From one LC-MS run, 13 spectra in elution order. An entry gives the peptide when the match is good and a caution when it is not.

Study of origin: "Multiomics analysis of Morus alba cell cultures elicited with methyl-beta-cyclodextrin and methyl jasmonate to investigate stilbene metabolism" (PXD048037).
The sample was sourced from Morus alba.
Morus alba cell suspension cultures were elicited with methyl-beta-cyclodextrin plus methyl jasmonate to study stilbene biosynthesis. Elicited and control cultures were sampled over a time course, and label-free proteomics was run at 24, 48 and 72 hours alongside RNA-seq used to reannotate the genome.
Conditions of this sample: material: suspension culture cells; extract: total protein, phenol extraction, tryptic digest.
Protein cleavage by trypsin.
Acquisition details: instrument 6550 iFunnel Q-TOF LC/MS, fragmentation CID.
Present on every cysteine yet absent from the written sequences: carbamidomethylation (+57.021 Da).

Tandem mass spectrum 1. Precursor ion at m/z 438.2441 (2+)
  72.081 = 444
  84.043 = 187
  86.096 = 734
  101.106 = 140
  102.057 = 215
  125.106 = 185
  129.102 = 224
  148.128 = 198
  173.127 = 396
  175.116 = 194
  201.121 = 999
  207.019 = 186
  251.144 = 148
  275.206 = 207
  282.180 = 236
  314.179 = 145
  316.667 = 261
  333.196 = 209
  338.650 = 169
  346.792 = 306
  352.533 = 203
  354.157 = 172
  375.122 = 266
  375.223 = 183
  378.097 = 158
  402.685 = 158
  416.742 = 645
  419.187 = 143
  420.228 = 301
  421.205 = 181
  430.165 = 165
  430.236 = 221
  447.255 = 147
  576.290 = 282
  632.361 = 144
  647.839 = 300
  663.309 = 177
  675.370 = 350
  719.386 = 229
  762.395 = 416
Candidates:
1) LSVEEK[Carbamyl]K, probability 70%
2) LSVEEKK[Carbamyl], probability 10%
Fragment annotation (first sequence):
  72.081 = 444 V immonium
  84.043 = 187 E-H2O immonium
  86.096 = 734 L/I immonium
  101.106 = 140 K immonium
  102.057 = 215 unknown
  125.106 = 185 unknown
  129.102 = 224 y1-H2O+
  148.128 = 198 unknown
  173.127 = 396 a2+
  175.116 = 194 unknown
  201.121 = 999 b2+
  207.019 = 186 unknown
  251.144 = 148 unknown
  275.206 = 207 unknown
  282.180 = 236 b3-H2O+
  314.179 = 145 unknown
  316.667 = 261 unknown
  333.196 = 209 unknown
  338.650 = 169 unknown
  346.792 = 306 unknown
  352.533 = 203 unknown
  354.157 = 172 unknown
  375.122 = 266 unknown
  375.223 = 183 unknown
  378.097 = 158 unknown
  402.685 = 158 unknown
  416.742 = 645 unknown
  419.187 = 143 unknown
  420.228 = 301 unknown
  421.205 = 181 unknown
  430.165 = 165 unknown
  430.236 = 221 y3-NH3+
  447.255 = 147 y3+
  576.290 = 282 y4+
  632.361 = 144 unknown
  647.839 = 300 unknown
  663.309 = 177 unknown
  675.370 = 350 y5+
  719.386 = 229 unknown
  762.395 = 416 y6+

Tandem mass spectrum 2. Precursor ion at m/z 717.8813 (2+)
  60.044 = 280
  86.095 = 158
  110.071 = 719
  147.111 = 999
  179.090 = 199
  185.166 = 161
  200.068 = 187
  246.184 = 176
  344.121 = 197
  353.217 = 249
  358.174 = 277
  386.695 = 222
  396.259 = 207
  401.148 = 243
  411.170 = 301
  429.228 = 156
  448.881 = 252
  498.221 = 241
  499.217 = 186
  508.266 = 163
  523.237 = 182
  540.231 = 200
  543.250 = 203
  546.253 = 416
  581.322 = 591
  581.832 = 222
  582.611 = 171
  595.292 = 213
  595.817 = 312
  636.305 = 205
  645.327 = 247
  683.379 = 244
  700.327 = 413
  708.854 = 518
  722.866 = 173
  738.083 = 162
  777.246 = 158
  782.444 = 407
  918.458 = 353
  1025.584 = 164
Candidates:
1) WSHELVNHSVVK, probability 75%
Fragment annotation:
  60.044 = 280 S immonium
  86.095 = 158 L/I immonium
  110.071 = 719 H immonium
  147.111 = 999 y1+
  179.090 = 199 unknown
  185.166 = 161 unknown
  200.068 = 187 unknown
  246.184 = 176 y2+
  344.121 = 197 unknown
  353.217 = 249 unknown
  358.174 = 277 unknown
  386.695 = 222 unknown
  396.259 = 207 unknown
  401.148 = 243 unknown
  411.170 = 301 b3+
  429.228 = 156 unknown
  448.881 = 252 unknown
  498.221 = 241 unknown
  499.217 = 186 unknown
  508.266 = 163 unknown
  523.237 = 182 unknown
  540.231 = 200 unknown
  543.250 = 203 unknown
  546.253 = 416 unknown
  581.322 = 591 y10++
  581.832 = 222 unknown
  582.611 = 171 unknown
  595.292 = 213 b10++
  595.817 = 312 unknown
  636.305 = 205 b11-NH3++
  645.327 = 247 unknown
  683.379 = 244 y6+
  700.327 = 413 unknown
  708.854 = 518 p-H2O++
  722.866 = 173 unknown
  738.083 = 162 unknown
  777.246 = 158 unknown
  782.444 = 407 y7+
  918.458 = 353 unknown
  1025.584 = 164 unknown

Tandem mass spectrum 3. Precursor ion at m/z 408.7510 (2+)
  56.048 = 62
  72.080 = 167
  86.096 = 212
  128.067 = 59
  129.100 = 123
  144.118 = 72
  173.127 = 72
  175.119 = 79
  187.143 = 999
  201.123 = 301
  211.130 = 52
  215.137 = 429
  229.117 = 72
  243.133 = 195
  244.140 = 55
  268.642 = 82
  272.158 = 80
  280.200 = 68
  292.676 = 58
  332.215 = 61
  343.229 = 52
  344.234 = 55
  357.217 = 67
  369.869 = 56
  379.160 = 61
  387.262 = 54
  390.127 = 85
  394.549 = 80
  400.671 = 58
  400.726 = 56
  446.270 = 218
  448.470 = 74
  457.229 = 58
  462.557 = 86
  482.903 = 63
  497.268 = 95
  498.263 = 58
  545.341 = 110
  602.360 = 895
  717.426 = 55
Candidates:
1) TILSNLR, probability 25%
2) TIILSNR, probability 15%
3) TGLKEIR, probability 5%
4) TLGT[Formyl]KLR, probability 5%
Fragment annotation (first sequence):
  56.048 = 62 unknown
  72.080 = 167 unknown
  86.096 = 212 L/I immonium
  128.067 = 59 unknown
  129.100 = 123 unknown
  144.118 = 72 unknown
  173.127 = 72 int. LS-CO
  175.119 = 79 y1+
  187.143 = 999 a2+
  201.123 = 301 int. LS
  211.130 = 52 unknown
  215.137 = 429 b2+
  229.117 = 72 unknown
  243.133 = 195 unknown
  244.140 = 55 unknown
  268.642 = 82 unknown
  272.158 = 80 unknown
  280.200 = 68 unknown
  292.676 = 58 y5-H2O++
  332.215 = 61 unknown
  343.229 = 52 unknown
  344.234 = 55 unknown
  357.217 = 67 unknown
  369.869 = 56 unknown
  379.160 = 61 unknown
  387.262 = 54 unknown
  390.127 = 85 unknown
  394.549 = 80 unknown
  400.671 = 58 unknown
  400.726 = 56 unknown
  446.270 = 218 unknown
  448.470 = 74 unknown
  457.229 = 58 unknown
  462.557 = 86 unknown
  482.903 = 63 unknown
  497.268 = 95 unknown
  498.263 = 58 unknown
  545.341 = 110 unknown
  602.360 = 895 y5+
  717.426 = 55 unknown

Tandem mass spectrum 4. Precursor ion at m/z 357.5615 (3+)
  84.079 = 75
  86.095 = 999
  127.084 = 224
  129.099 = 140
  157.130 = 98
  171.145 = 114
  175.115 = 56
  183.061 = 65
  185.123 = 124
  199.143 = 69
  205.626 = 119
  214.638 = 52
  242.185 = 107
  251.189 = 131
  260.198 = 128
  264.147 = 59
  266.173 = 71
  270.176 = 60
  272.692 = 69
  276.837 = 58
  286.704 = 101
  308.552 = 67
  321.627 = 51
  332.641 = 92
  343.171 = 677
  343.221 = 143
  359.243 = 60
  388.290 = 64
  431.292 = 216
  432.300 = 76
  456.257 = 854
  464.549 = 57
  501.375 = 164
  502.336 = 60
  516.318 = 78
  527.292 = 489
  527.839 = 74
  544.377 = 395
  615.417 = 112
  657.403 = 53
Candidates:
1) DRALLALK[Carbamyl]K, probability 70%
2) DRALLALKK[Carbamyl], probability 20%
Fragment annotation (first sequence):
  84.079 = 75 unknown
  86.095 = 999 L/I immonium
  127.084 = 224 unknown
  129.099 = 140 unknown
  157.130 = 98 unknown
  171.145 = 114 unknown
  175.115 = 56 unknown
  183.061 = 65 unknown
  185.123 = 124 unknown
  199.143 = 69 unknown
  205.626 = 119 unknown
  214.638 = 52 unknown
  242.185 = 107 unknown
  251.189 = 131 unknown
  260.198 = 128 unknown
  264.147 = 59 unknown
  266.173 = 71 unknown
  270.176 = 60 unknown
  272.692 = 69 unknown
  276.837 = 58 unknown
  286.704 = 101 unknown
  308.552 = 67 unknown
  321.627 = 51 unknown
  332.641 = 92 unknown
  343.171 = 677 b3+
  343.221 = 143 unknown
  359.243 = 60 unknown
  388.290 = 64 unknown
  431.292 = 216 y3+
  432.300 = 76 unknown
  456.257 = 854 b4+
  464.549 = 57 unknown
  501.375 = 164 unknown
  502.336 = 60 y4+
  516.318 = 78 unknown
  527.292 = 489 unknown
  527.839 = 74 unknown
  544.377 = 395 unknown
  615.417 = 112 y5+
  657.403 = 53 unknown

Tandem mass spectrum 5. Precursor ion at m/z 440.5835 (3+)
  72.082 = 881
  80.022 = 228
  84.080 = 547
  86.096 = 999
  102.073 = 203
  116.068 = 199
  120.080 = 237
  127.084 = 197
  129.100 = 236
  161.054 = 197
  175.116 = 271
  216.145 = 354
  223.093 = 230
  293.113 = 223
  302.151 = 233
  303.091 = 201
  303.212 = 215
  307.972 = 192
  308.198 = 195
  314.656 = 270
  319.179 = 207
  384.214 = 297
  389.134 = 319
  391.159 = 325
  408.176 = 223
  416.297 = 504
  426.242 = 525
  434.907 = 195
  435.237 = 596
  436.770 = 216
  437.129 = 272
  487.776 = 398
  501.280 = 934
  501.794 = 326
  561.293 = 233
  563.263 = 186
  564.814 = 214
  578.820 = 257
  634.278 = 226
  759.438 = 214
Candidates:
1) FK[Carbamyl]EIDEVIKR, probability 90%
Elemental formula: C59H98N16O18; Monoisotopic mass: 1318.7245 Da
Fragment annotation:
  72.082 = 881 V immonium
  80.022 = 228 unknown
  84.080 = 547 K-NH3 immonium
  86.096 = 999 L/I immonium
  102.073 = 203 unknown
  116.068 = 199 unknown
  120.080 = 237 F immonium
  127.084 = 197 unknown
  129.100 = 236 unknown
  161.054 = 197 unknown
  175.116 = 271 y1+
  216.145 = 354 unknown
  223.093 = 230 unknown
  293.113 = 223 unknown
  302.151 = 233 b2-NH3+
  303.091 = 201 unknown
  303.212 = 215 y2+
  307.972 = 192 unknown
  308.198 = 195 unknown
  314.656 = 270 unknown
  319.179 = 207 b2+
  384.214 = 297 unknown
  389.134 = 319 unknown
  391.159 = 325 unknown
  408.176 = 223 unknown
  416.297 = 504 y3+
  426.242 = 525 unknown
  434.907 = 195 p-NH3+++
  435.237 = 596 unknown
  436.770 = 216 y7++
  437.129 = 272 unknown
  487.776 = 398 unknown
  501.280 = 934 y8++
  501.794 = 326 unknown
  561.293 = 233 b4+
  563.263 = 186 unknown
  564.814 = 214 unknown
  578.820 = 257 unknown
  634.278 = 226 unknown
  759.438 = 214 y6+

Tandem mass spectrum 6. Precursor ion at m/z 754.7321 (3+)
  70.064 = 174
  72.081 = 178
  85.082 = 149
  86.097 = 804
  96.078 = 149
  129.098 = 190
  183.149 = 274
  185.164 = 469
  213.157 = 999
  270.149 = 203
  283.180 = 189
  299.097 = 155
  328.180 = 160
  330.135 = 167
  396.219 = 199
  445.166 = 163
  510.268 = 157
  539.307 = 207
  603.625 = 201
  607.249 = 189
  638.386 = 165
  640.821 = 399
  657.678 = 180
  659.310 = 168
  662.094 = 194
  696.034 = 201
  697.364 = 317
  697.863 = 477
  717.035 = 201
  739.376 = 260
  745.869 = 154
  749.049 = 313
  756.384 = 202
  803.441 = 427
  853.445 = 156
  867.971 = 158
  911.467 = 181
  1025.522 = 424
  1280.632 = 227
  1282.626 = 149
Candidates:
1) LVS[Formyl]NSQVILPNSENTVGGHLR, probability 20%
2) LVSNS[Formyl]QVILPNSENTVGGHLR, probability 20%
Fragment annotation (first sequence):
  70.064 = 174 P immonium
  72.081 = 178 V immonium
  85.082 = 149 unknown
  86.097 = 804 L/I immonium
  96.078 = 149 unknown
  129.098 = 190 unknown
  183.149 = 274 unknown
  185.164 = 469 a2+
  213.157 = 999 b2+
  270.149 = 203 unknown
  283.180 = 189 unknown
  299.097 = 155 unknown
  328.180 = 160 unknown
  330.135 = 167 unknown
  396.219 = 199 unknown
  445.166 = 163 int. S[Formyl]NSQ
  510.268 = 157 unknown
  539.307 = 207 y5+
  603.625 = 201 unknown
  607.249 = 189 unknown
  638.386 = 165 y6+
  640.821 = 399 y12++
  657.678 = 180 unknown
  659.310 = 168 unknown
  662.094 = 194 unknown
  696.034 = 201 unknown
  697.364 = 317 y13++
  697.863 = 477 y13++ isotope
  717.035 = 201 y20+++
  739.376 = 260 b7-NH3+
  745.869 = 154 unknown
  749.049 = 313 p-NH3+++
  756.384 = 202 b7+
  803.441 = 427 y15++
  853.445 = 156 unknown
  867.971 = 158 unknown
  911.467 = 181 unknown
  1025.522 = 424 y19++
  1280.632 = 227 y12+
  1282.626 = 149 unknown

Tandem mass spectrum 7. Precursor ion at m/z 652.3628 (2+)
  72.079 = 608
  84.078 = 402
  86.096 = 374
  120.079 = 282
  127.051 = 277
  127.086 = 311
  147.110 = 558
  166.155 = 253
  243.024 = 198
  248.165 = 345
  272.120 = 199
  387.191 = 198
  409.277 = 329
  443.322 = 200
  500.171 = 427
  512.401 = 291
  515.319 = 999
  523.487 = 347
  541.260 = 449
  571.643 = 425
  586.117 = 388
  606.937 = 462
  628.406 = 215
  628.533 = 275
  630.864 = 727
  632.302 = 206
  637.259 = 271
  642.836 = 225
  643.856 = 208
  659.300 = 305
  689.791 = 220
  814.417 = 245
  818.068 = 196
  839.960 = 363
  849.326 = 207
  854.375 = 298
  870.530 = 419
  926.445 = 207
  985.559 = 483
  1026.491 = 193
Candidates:
1) FK[Carbamyl]DEIIPVATK, probability 90%
Elemental formula: C60H98N14O18; Monoisotopic mass: 1302.7184 Da; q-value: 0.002
Fragment annotation:
  72.079 = 608 V immonium
  84.078 = 402 unknown
  86.096 = 374 L/I immonium
  120.079 = 282 F immonium
  127.051 = 277 unknown
  127.086 = 311 unknown
  147.110 = 558 y1+
  166.155 = 253 unknown
  243.024 = 198 unknown
  248.165 = 345 y2+
  272.120 = 199 unknown
  387.191 = 198 unknown
  409.277 = 329 unknown
  443.322 = 200 unknown
  500.171 = 427 unknown
  512.401 = 291 unknown
  515.319 = 999 y5+
  523.487 = 347 unknown
  541.260 = 449 unknown
  571.643 = 425 unknown
  586.117 = 388 unknown
  606.937 = 462 unknown
  628.406 = 215 y6+
  628.533 = 275 unknown
  630.864 = 727 unknown
  632.302 = 206 unknown
  637.259 = 271 unknown
  642.836 = 225 unknown
  643.856 = 208 p-NH3++
  659.300 = 305 b5-NH3+
  689.791 = 220 unknown
  814.417 = 245 unknown
  818.068 = 196 unknown
  839.960 = 363 unknown
  849.326 = 207 unknown
  854.375 = 298 unknown
  870.530 = 419 y8+
  926.445 = 207 unknown
  985.559 = 483 y9+
  1026.491 = 193 unknown

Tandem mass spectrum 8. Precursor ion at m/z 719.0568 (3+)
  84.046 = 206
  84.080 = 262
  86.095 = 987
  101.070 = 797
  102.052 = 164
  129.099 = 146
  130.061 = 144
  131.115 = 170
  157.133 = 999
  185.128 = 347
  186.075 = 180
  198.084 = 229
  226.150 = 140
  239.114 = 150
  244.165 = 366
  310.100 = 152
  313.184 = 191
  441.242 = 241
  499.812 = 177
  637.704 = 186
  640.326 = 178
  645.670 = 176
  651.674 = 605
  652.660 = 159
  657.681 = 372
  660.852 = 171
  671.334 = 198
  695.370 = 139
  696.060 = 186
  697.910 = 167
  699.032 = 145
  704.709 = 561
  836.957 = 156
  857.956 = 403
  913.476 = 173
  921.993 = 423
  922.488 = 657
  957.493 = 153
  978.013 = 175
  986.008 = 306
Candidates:
1) ALQQSTLKAWAGK[Carbamyl]EENIPK, probability 30%
Fragment annotation:
  84.046 = 206 unknown
  84.080 = 262 K-NH3 immonium
  86.095 = 987 L/I immonium
  101.070 = 797 Q immonium
  102.052 = 164 unknown
  129.099 = 146 unknown
  130.061 = 144 unknown
  131.115 = 170 unknown
  157.133 = 999 a2+
  185.128 = 347 b2+
  186.075 = 180 unknown
  198.084 = 229 unknown
  226.150 = 140 unknown
  239.114 = 150 unknown
  244.165 = 366 y2+
  310.100 = 152 unknown
  313.184 = 191 b3+
  441.242 = 241 b4+
  499.812 = 177 unknown
  637.704 = 186 unknown
  640.326 = 178 unknown
  645.670 = 176 unknown
  651.674 = 605 unknown
  652.660 = 159 unknown
  657.681 = 372 y17+++
  660.852 = 171 unknown
  671.334 = 198 unknown
  695.370 = 139 y18+++
  696.060 = 186 unknown
  697.910 = 167 unknown
  699.032 = 145 unknown
  704.709 = 561 unknown
  836.957 = 156 unknown
  857.956 = 403 y15++
  913.476 = 173 y16-NH3++
  921.993 = 423 y16++
  922.488 = 657 y16++ isotope
  957.493 = 153 y8+
  978.013 = 175 unknown
  986.008 = 306 y17++

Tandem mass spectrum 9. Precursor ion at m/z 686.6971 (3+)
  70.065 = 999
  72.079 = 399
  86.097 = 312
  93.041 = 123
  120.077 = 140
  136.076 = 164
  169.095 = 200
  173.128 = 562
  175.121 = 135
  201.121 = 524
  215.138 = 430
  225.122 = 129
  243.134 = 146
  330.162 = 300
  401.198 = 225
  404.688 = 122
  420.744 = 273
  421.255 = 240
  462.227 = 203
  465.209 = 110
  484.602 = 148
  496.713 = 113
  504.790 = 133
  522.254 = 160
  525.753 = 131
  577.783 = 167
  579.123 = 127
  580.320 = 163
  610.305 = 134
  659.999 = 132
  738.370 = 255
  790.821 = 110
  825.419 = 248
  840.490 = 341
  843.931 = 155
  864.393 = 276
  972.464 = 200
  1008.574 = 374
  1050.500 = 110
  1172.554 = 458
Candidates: unknown

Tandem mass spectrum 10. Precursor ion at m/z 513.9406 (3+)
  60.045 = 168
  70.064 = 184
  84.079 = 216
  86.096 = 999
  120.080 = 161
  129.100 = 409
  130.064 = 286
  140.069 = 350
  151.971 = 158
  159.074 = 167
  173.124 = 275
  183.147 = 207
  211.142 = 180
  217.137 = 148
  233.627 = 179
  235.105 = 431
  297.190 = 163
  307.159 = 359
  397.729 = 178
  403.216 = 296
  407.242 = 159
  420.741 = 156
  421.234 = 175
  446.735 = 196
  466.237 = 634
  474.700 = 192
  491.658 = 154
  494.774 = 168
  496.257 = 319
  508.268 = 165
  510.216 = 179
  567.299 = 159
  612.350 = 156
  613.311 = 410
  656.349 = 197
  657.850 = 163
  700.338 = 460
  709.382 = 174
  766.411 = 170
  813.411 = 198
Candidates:
1) GK[Carbamyl]KPWSLSFSFGR, probability 35%
Fragment annotation:
  60.045 = 168 S immonium
  70.064 = 184 P immonium
  84.079 = 216 unknown
  86.096 = 999 L/I immonium
  120.080 = 161 F immonium
  129.100 = 409 unknown
  130.064 = 286 unknown
  140.069 = 350 unknown
  151.971 = 158 unknown
  159.074 = 167 unknown
  173.124 = 275 unknown
  183.147 = 207 unknown
  211.142 = 180 unknown
  217.137 = 148 unknown
  233.627 = 179 y4++
  235.105 = 431 unknown
  297.190 = 163 unknown
  307.159 = 359 y5++
  397.729 = 178 unknown
  403.216 = 296 unknown
  407.242 = 159 unknown
  420.741 = 156 b7++
  421.234 = 175 unknown
  446.735 = 196 unknown
  466.237 = 634 y4+
  474.700 = 192 unknown
  491.658 = 154 unknown
  494.774 = 168 unknown
  496.257 = 319 unknown
  508.268 = 165 p-NH3+++
  510.216 = 179 unknown
  567.299 = 159 unknown
  612.350 = 156 unknown
  613.311 = 410 y5+
  656.349 = 197 y11++
  657.850 = 163 unknown
  700.338 = 460 y6+
  709.382 = 174 b6-H2O+
  766.411 = 170 unknown
  813.411 = 198 y7+

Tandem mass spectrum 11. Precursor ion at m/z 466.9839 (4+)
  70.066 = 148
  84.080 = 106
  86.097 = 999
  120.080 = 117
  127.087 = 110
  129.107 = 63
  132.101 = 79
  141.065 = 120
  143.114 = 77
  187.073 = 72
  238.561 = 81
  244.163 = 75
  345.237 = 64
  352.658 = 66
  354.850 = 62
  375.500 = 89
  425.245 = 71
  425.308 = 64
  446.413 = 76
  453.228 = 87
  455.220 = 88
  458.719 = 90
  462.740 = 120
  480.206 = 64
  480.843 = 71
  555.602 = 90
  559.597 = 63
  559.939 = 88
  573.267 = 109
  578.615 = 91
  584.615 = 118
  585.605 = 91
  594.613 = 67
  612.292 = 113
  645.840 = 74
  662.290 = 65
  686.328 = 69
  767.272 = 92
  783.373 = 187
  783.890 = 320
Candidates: none found

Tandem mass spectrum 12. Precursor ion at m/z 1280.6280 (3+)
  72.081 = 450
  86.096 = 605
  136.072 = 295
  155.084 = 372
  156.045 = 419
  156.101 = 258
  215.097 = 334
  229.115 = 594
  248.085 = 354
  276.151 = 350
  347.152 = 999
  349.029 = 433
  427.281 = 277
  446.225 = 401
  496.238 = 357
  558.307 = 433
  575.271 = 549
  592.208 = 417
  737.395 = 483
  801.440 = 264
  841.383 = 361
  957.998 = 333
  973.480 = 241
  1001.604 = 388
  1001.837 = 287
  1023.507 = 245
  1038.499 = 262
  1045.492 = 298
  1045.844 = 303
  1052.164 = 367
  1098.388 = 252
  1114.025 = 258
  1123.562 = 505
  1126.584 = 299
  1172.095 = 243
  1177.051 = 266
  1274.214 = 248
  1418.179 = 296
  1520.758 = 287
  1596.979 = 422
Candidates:
1) SDVPQGGLANVAATVMNLHGLEAPSN[Deamidated]YETTLIEVVDN, probability 40%
2) SDVPQGGLANVAATVMNLHGLEAPSNYETTLIEVVDN via the M+1 peak, probability 15%
Fragment annotation (first sequence):
  72.081 = 450 V immonium
  86.096 = 605 L/I immonium
  136.072 = 295 unknown
  155.084 = 372 unknown
  156.045 = 419 unknown
  156.101 = 258 unknown
  215.097 = 334 unknown
  229.115 = 594 unknown
  248.085 = 354 y2+
  276.151 = 350 unknown
  347.152 = 999 y3+
  349.029 = 433 unknown
  427.281 = 277 unknown
  446.225 = 401 y4+
  496.238 = 357 unknown
  558.307 = 433 unknown
  575.271 = 549 y5+
  592.208 = 417 unknown
  737.395 = 483 unknown
  801.440 = 264 y7+
  841.383 = 361 unknown
  957.998 = 333 unknown
  973.480 = 241 unknown
  1001.604 = 388 unknown
  1001.837 = 287 unknown
  1023.507 = 245 b21++
  1038.499 = 262 unknown
  1045.492 = 298 unknown
  1045.844 = 303 unknown
  1052.164 = 367 unknown
  1098.388 = 252 unknown
  1114.025 = 258 unknown
  1123.562 = 505 b23++
  1126.584 = 299 unknown
  1172.095 = 243 b24++
  1177.051 = 266 unknown
  1274.214 = 248 unknown
  1418.179 = 296 unknown
  1520.758 = 287 unknown
  1596.979 = 422 unknown

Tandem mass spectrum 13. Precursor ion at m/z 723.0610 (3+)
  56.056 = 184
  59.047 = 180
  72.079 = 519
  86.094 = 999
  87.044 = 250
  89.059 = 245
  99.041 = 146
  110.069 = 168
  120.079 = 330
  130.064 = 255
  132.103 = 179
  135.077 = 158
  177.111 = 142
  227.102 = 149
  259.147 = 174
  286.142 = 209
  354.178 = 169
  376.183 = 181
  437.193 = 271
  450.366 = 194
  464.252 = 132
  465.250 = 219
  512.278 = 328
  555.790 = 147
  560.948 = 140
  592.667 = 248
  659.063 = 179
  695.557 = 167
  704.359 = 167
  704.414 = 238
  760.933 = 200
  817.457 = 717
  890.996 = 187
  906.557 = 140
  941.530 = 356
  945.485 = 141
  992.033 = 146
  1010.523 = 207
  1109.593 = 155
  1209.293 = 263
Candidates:
1) DGLTFLDLIVIQIENLNSK + a sodium ion in place of a proton (+21.982 Da) (site open), probability 40%
Fragment annotation:
  56.056 = 184 unknown
  59.047 = 180 unknown
  72.079 = 519 V immonium
  86.094 = 999 L/I immonium
  87.044 = 250 unknown
  89.059 = 245 unknown
  99.041 = 146 unknown
  110.069 = 168 unknown
  120.079 = 330 F immonium
  130.064 = 255 unknown
  132.103 = 179 unknown
  135.077 = 158 unknown
  177.111 = 142 unknown
  227.102 = 149 unknown
  259.147 = 174 unknown
  286.142 = 209 b3+
  354.178 = 169 unknown
  376.183 = 181 unknown
  437.193 = 271 unknown
  450.366 = 194 unknown
  464.252 = 132 y8-H2O++
  465.250 = 219 unknown
  512.278 = 328 unknown
  555.790 = 147 unknown
  560.948 = 140 unknown
  592.667 = 248 unknown
  659.063 = 179 unknown
  695.557 = 167 unknown
  704.359 = 167 y6+
  704.414 = 238 unknown
  760.933 = 200 y13++
  817.457 = 717 y7+
  890.996 = 187 y15++
  906.557 = 140 unknown
  941.530 = 356 y16++
  945.485 = 141 y8+
  992.033 = 146 unknown
  1010.523 = 207 b9+
  1109.593 = 155 b10+
  1209.293 = 263 unknown